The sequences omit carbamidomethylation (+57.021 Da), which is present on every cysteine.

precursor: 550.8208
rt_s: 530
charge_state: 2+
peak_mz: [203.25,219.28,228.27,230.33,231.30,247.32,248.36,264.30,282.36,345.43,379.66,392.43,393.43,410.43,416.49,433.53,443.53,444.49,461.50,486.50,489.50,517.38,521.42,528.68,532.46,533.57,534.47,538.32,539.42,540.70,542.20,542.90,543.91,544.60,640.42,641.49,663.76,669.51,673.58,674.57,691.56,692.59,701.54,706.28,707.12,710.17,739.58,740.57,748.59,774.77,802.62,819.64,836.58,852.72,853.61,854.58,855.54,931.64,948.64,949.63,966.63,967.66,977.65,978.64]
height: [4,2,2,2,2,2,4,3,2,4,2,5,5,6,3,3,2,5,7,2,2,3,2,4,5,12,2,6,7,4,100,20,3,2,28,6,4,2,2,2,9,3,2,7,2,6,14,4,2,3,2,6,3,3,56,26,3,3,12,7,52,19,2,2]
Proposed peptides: {"K[Label:13C(6)]LNVTEQEK[Label:13C(6)]": "99%"}
Mods: a heavy SILAC label on K1 and a heavy SILAC label on K9; Formula: C34[13C]12H81N13O17; Precursor error: -0.5 ppm; Share of listed intensity explained: 76%; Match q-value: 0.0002; Source protein: Alpha-enolase (ENO1, P06733); Location: 81-89; Order taken from the database: none
Assigned peaks:
b2-H2O: 230.33
b2-NH3: 231.30
b2: 248.36
y2-H2O: 264.30
y2: 282.36
b3-NH3: 345.43
y3-H2O: 392.43
y3-NH3: 393.43
y3: 410.43
b4-NH3: 444.49
b4: 461.50
y4-H2O: 521.42
y4: 539.42
precursor-H2O^2+: 542.20
y5: 640.42
y5 isotope: 641.49
b6-H2O: 673.58
b6-NH3: 674.57
b6: 691.56
b6 isotope: 692.59
y6: 739.58
y6 isotope: 740.57
b7-NH3: 802.62
b7: 819.64
y7-NH3: 836.58
y7: 853.61
y7 isotope: 854.58
b8-NH3: 931.64
b8: 948.64
y8: 966.63
y8 isotope: 967.66

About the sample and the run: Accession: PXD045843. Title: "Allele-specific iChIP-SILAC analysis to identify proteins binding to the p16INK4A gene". The sample derives from Homo sapiens. Conditions of this sample: strain: HCT116; material: cells; treatment: anti-FLAG immunoprecipitation (iChIP of p16INK4A locus). The protease used was trypsin. These are CID spectra acquired on LTQ Orbitrap Velos. MS2 resolution: low (0.5 m/z tolerance).